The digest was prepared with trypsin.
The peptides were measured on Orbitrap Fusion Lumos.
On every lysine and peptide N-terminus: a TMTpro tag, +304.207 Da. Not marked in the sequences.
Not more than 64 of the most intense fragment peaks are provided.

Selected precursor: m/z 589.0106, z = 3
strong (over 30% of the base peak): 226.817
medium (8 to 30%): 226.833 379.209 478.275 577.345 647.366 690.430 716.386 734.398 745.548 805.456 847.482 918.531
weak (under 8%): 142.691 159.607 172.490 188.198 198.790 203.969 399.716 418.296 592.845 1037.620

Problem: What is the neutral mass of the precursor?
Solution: 1764.010 Da, obtained as 3 × (m/z − 1.00728).

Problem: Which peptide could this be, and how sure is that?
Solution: {"LGGN(deam)SLLDLVVFGR": "probable"}

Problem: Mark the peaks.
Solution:
y3: 379.209
b1: 418.296
y4: 478.275
y5: 577.345
b4: 647.366
y6: 690.430
b5-H2O: 716.386
b5: 734.398
y7: 805.456
b6: 847.482
y8: 918.531